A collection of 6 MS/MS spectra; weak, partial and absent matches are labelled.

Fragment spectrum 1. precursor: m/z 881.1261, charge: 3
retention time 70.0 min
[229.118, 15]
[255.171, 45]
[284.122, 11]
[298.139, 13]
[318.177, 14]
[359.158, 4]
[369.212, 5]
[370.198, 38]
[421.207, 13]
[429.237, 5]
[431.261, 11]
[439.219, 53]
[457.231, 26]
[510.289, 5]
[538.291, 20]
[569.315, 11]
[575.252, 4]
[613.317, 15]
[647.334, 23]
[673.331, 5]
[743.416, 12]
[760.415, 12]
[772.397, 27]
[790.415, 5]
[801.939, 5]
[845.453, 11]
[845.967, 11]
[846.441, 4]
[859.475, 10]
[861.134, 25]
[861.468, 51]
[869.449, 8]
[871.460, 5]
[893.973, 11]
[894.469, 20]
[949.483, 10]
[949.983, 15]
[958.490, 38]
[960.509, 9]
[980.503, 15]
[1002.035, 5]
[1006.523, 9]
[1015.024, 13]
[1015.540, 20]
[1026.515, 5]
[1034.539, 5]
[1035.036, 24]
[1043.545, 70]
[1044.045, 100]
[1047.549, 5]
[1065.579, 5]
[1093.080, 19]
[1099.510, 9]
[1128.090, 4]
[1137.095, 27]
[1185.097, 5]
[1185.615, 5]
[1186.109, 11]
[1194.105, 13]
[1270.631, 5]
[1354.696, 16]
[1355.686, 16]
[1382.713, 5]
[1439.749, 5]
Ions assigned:
| m/z | ion |
|---|---|
| 318.177 | y3 +NGK |
| 431.261 | y4 +L |
| 647.334 | y6 +SE |
| 760.415 | y7 +I |
| 859.475 | y8 +V |
| 743.416 | y13++ |
| 893.973 | y16++ +ADD |
| 958.490 | y17++ +E |
| 1015.024 | y18++ +I |
| 1043.545 | y19++ +G |
| 1093.080 | y20++ +V |
| 1194.105 | y22++ +DS |
| 255.171 | b2 +(fo)-IL |
| 370.198 | b3 +D |
| 457.231 | b4 +S |
| 613.317 | b6 +VG |
| 949.483 | y17-H2O++ |
| 949.983 | y17-NH3++ |
| 1006.523 | y18-NH3++ |
| 1034.539 | y19-H2O++ |
| 1035.036 | y19-NH3++ |
| 1128.090 | y21-NH3++ |
| 1185.097 | y22-H2O++ |
| 1185.615 | y22-NH3++ |
| 439.219 | b4-H2O |
| 538.291 | b5-H2O |
| 429.237 | a4 |
| 229.118 | LD internal |
| 359.158 | DSVG internal |
| 894.469 | y16++ 13C |
| 1044.045 | y19++ 13C |
| 1186.109 | y22-NH3++ 13C |
Best candidate: (fo)-ILDSVGIEADDDRLNKVISELNGK (prob. 0.90)
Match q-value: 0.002 | Observed mass: 2640.356 Da | Order not fixed by the main ion series: I1-L2, A9-D11, D12-K16, S19-E20, N22-K24

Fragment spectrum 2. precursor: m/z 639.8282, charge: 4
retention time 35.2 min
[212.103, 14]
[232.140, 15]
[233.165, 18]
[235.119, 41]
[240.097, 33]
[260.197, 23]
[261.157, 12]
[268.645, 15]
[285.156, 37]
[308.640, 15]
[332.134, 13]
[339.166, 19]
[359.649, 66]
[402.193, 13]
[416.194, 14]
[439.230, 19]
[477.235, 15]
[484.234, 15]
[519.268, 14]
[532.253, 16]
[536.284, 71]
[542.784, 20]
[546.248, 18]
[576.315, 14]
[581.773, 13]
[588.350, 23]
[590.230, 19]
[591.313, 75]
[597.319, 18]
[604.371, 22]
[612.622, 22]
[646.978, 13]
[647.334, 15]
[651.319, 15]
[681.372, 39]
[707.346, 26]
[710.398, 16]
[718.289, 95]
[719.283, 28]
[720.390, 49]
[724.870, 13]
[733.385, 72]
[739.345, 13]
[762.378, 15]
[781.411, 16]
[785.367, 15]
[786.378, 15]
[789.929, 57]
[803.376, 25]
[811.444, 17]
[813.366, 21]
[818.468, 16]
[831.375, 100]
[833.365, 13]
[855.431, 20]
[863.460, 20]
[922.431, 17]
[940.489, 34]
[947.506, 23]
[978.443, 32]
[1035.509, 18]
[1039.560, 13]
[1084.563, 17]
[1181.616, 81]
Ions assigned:
| m/z | ion |
|---|---|
| 260.197 | y2 +LK |
| 604.371 | y5 +KSE |
| 818.468 | y7 +VD |
| 947.506 | y8 +E |
| 1084.563 | y9 +H |
| 542.784 | y9++ |
| 1181.616 | y10 +P |
| 591.313 | y10++ |
| 733.385 | y13++ +GNL |
| 789.929 | y14++ +I |
| 863.460 | y15++ +F |
| 235.119 | b2 +HP |
| 590.230 | b5 +DSH(ox) |
| 718.289 | b6 +Q |
| 359.649 | b6++ |
| 831.375 | b7 +L |
| 416.194 | b7++ |
| 978.443 | b8 +F |
| 724.870 | y13-NH3++ |
| 781.411 | y14-NH3++ |
| 332.134 | b3-H2O |
| 813.366 | b7-H2O |
| 803.376 | a7 |
| 233.165 | LF-CO internal |
| 261.157 | LF internal |
| 285.156 | IGN internal |
Best candidate: HPDSH(ox)QLFIGNLPHEVDKSELK (prob. 0.70)
Observed mass: 2555.284 Da

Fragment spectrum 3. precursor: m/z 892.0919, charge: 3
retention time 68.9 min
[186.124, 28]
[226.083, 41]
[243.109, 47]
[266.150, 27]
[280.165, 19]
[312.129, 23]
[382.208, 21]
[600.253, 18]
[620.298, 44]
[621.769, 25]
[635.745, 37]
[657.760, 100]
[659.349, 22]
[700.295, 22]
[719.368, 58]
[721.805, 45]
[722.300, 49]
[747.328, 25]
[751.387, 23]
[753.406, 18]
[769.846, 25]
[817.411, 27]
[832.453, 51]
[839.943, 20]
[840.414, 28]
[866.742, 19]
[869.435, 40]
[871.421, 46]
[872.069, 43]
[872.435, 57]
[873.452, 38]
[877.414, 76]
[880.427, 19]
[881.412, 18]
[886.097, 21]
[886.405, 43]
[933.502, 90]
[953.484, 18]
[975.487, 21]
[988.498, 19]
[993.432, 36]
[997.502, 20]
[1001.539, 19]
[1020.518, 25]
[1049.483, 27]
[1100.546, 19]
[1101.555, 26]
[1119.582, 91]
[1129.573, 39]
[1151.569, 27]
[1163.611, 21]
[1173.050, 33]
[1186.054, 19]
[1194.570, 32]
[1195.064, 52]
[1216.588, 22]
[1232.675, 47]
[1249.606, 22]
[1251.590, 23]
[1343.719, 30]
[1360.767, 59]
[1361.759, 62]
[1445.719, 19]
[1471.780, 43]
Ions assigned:
| m/z | ion |
|---|---|
| 620.298 | y5 |
| 719.368 | y6 +V |
| 832.453 | y7 +L |
| 933.502 | y8 +T |
| 1119.582 | y9 +W |
| 1232.675 | y10 +L |
| 1360.767 | y11 +K |
| 1216.588 | y20++ |
| 243.109 | b2 +NQ |
| 721.805 | b12++ |
| 1343.719 | y11-NH3 |
| 226.083 | b2-NH3 |
| 312.129 | b3-H2O |
| 886.097 | prec-H2O+++ |
| 722.300 | b12++ 13C |
| 1361.759 | y11 13C |
Best candidate: NQSFC(cam)PTVNLDKLWTLVSEQTR with a calcium ion in place of two protons (+37.947 Da) (unlocalised) (prob. 0.40)
Observed mass: 2673.254 Da

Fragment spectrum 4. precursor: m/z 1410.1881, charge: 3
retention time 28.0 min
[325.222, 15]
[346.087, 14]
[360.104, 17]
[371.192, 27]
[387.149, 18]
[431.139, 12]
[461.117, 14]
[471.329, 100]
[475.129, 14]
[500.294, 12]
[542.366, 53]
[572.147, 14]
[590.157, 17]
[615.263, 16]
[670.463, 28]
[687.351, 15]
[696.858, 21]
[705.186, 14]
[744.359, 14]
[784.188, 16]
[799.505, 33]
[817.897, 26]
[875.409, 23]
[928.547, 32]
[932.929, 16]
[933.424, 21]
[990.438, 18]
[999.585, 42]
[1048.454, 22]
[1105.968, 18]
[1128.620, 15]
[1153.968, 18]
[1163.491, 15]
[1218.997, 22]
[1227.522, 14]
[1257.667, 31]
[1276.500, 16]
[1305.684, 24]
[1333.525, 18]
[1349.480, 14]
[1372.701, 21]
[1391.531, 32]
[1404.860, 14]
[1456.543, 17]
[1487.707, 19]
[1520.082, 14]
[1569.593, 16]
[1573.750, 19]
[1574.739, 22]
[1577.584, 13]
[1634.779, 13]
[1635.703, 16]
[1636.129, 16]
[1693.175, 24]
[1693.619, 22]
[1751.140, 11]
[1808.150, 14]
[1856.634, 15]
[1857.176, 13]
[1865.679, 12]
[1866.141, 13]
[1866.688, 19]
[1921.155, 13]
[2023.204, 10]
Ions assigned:
| m/z | ion |
|---|---|
| 471.329 | y4 |
| 542.366 | y5 +A |
| 670.463 | y6 +K |
| 799.505 | y7 +E |
| 928.547 | y8 +E |
| 999.585 | y9 +A |
| 500.294 | y9++ |
| 1128.620 | y10 +E |
| 1257.667 | y11 +E |
| 1372.701 | y12 +D |
| 1487.707 | y13 +D |
| 744.359 | y13++ |
| 1634.779 | y14 +F |
| 817.897 | y14++ |
| 875.409 | y15++ +D |
| 932.929 | y16++ +D |
| 990.438 | y17++ +D |
| 1153.968 | y20++ +DD(-h2o)D |
| 1333.525 | y23++ +DDE |
| 1520.082 | y26++ +EED |
| 1577.584 | y27++ +D |
| 371.192 | b4 |
| 615.263 | b6 +ED |
| 1856.634 | y32-NH3++ |
| 1921.155 | y33-NH3++ |
| 325.222 | PVK internal |
| 346.087 | DDD internal |
| 360.104 | DED internal |
| 387.149 | AADE internal |
| 431.139 | ADED internal |
| 461.117 | DDDD internal |
| 475.129 | DEDD internal |
| 933.424 | y16++ 13C |
Best candidate: LAADEDDDDDDEEDDDEDD(-h2o)DDDDFDDEEAEEKAPVKK (prob. 0.20); LAADEDDDDDDEEDDDED(-h2o)DDDDDFDDEEAEEKAPVKK (prob. 0.20); LAADEDDDDDDEEDDDEDDD(-h2o)DDDFDDEEAEEKAPVKK (prob. 0.20); LAADEDDDDDDEEDD(-h2o)DEDDDDDDFDDEEAEEKAPVKK (prob. 0.10)
These differ only in where the modification sits.
Observed mass: 4227.542 Da

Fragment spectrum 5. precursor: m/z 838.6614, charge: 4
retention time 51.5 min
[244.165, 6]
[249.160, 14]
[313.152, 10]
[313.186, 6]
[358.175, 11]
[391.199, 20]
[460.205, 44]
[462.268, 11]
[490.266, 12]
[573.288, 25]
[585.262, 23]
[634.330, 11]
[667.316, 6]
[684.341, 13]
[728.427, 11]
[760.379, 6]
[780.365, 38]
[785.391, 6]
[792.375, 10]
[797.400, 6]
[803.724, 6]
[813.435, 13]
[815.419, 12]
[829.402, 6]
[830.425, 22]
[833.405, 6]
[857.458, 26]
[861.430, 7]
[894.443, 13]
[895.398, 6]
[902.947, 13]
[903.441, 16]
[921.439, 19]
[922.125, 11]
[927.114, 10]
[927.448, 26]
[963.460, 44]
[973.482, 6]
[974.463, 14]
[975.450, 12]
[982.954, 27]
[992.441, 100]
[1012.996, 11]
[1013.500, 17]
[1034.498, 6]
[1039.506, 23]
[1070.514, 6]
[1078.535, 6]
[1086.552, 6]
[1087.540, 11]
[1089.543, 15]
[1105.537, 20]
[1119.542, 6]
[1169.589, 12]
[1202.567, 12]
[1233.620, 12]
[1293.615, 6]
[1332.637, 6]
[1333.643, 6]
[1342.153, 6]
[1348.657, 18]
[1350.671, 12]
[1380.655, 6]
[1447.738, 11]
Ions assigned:
| m/z | ion |
|---|---|
| 780.365 | y6 |
| 895.398 | y7 +D |
| 992.441 | y8 +P |
| 1105.537 | y9 +L |
| 1233.620 | y10 +K |
| 1348.657 | y11 +D |
| 1447.738 | y12 +V |
| 902.947 | y16++ |
| 982.954 | y17++ +C(cam) |
| 1039.506 | y18++ +L |
| 927.114 | y25+++ |
| 460.205 | b4 |
| 573.288 | b5 +L |
| 894.443 | y16-NH3++ |
| 974.463 | y17-NH3++ |
| 1202.567 | y22-H2O++ |
| 1332.637 | y24-H2O++ |
| 313.152 | b3-H2O |
| 358.175 | PPY internal |
| 903.441 | y16++ 13C |
| 927.448 | y25+++ 13C |
Best candidate: (cam)-SSVELPPYSGTVLC(cam)GTQAVDKLPDGQEYQR (prob. 0.35)
Observed mass: 3350.616 Da

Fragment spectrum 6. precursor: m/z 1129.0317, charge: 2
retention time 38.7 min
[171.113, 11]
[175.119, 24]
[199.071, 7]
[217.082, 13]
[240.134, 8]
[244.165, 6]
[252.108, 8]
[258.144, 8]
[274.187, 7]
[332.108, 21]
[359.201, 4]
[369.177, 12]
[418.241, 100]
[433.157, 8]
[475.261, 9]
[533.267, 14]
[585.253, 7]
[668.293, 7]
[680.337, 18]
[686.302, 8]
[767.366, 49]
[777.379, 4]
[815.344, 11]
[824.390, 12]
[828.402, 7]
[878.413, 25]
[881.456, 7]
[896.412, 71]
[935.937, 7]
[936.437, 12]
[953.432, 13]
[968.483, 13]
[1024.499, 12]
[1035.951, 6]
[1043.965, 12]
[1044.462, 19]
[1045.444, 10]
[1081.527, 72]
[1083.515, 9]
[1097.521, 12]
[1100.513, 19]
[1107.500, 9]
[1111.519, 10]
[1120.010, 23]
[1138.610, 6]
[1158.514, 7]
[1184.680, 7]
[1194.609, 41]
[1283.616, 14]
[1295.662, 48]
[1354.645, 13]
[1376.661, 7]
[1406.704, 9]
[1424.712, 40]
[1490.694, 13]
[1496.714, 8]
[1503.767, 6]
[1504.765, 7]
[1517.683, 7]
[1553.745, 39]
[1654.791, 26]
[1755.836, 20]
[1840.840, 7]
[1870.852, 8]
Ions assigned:
| m/z | ion |
|---|---|
| 175.119 | y1 +R |
| 274.187 | y2 +V |
| 418.241 | y4 +GS |
| 533.267 | y5 +D |
| 680.337 | y6 +F |
| 767.366 | y7 +S |
| 896.412 | y8 +E |
| 1081.527 | y9 +K(cam) |
| 1194.609 | y10 +L |
| 1295.662 | y11 +T |
| 1424.712 | y12 +E |
| 1553.745 | y13 +E |
| 777.379 | y13++ |
| 1654.791 | y14 +T |
| 1755.836 | y15 +T |
| 1870.852 | y16 +D |
| 935.937 | y16++ |
| 1043.965 | y18++ +SE |
| 1100.513 | y19++ +L |
| 171.113 | b2 +GL |
| 258.144 | b3 +S |
| 1490.694 | b13 |
| 240.134 | b3-H2O |
| 369.177 | b4-H2O |
| 585.253 | b6-H2O |
| 686.302 | b7-H2O |
| 815.344 | b8-H2O |
| 1158.514 | b11-H2O |
| 199.071 | SE-H2O internal |
| 217.082 | SE internal |
| 332.108 | SED internal |
| 433.157 | SEDT internal |
| 936.437 | y16++ 13C |
| 1044.462 | y18++ 13C |
Best candidate: GLSEDTTEETLK(cam)ESFDGSVR (prob. 0.60); GLSEDTTEETLKE(cam)SFDGSVR (prob. 0.15)
These differ only in where the modification sits.
Observed mass: 2256.049 Da

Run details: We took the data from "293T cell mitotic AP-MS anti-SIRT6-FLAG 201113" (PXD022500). This sample is of Homo sapiens origin. The proteins underwent trypsin digestion. Spectra were recorded on Q Exactive HF using HCD fragmentation.